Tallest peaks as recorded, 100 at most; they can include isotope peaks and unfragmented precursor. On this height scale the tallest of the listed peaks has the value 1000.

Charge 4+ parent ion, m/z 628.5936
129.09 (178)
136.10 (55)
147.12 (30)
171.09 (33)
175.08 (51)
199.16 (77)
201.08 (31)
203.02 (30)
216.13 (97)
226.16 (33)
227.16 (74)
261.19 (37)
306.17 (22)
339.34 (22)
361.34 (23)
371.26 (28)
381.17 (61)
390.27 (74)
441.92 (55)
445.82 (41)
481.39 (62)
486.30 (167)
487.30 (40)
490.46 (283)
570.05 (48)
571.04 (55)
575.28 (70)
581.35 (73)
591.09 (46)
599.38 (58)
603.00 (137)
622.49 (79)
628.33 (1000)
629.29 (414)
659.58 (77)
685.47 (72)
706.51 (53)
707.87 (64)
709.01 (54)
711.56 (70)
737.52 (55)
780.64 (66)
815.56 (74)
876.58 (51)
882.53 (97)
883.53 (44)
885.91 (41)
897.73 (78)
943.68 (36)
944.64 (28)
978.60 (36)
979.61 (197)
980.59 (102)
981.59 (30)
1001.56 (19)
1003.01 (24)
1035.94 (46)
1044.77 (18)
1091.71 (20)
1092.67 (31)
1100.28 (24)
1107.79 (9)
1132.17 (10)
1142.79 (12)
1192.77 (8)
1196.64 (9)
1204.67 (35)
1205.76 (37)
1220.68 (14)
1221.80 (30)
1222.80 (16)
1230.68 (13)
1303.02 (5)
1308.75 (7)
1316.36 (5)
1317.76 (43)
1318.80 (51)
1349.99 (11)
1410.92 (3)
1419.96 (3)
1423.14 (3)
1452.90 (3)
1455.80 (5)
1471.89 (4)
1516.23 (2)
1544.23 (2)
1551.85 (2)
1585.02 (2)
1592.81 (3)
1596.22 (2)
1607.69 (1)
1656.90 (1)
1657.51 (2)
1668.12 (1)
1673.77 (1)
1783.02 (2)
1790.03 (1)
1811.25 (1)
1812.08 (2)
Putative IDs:
#1 TNPEYIYAPLKEIPPADIPKNK	high, 99%
Modified residues: none
Monoisotopic mass: 2510.3421 Da
Backbone bonds with an ion: 15 of 21
Annotated peaks: y1-H2O at 129.09; imm. Y at 136.10; y1 at 147.12; b2-NH3 at 199.16; b2 at 216.13; y2 at 261.19; y3-H2O at 371.26; y4 at 486.30; y4 13C at 487.30; y9++ at 490.46; y5-H2O at 581.35; y5 at 599.38; y14++ at 780.64; b14++ at 815.56; y8 at 882.53; y8 13C at 883.53; y16++ at 897.73; y9 at 979.61; y9 13C at 980.59; y18++ at 1035.94; y10 at 1092.67; y19++ at 1100.28; y21-H2O++ at 1196.64; y11-NH3 at 1204.67; y21++ at 1205.76; y11 at 1221.80; y11 13C at 1222.80; y12 at 1349.99

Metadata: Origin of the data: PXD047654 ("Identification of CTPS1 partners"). The origin of the sample is Homo sapiens. Sample conditions: strain: HEK293T; material: cells; extract: GFP-Trap immunoprecipitate, on-bead tryptic digest. The protease used was trypsin. Data were collected with HCD fragmentation on Orbitrap Fusion. Fragments were measured at unit resolution, so match them within 0.5 m/z.